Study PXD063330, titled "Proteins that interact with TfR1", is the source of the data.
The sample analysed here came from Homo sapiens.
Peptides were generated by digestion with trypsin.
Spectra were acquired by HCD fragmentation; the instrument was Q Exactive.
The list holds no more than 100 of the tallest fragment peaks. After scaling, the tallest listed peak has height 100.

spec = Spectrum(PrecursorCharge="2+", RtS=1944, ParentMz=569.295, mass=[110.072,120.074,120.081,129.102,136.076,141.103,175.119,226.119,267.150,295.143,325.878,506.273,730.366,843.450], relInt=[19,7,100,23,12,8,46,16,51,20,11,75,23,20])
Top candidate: FFLSHPAYR, 0.99
Molecular formula: C56H76N14O12
Monoisotopic mass: 1136.5767 Da
Backbone bonds with an ion: 4 of 8
Neutral mass: 1136.575 Da
Residues the ladder does not order: S4-H5, P6-Y8
Matched peaks: 110.072 = Imm-H, 120.081 = Imm-F, 136.076 = Imm-Y, 175.119 = y1, 267.150 = a2, 295.143 = b2, 506.273 = y4, 730.366 = y6, 843.450 = y7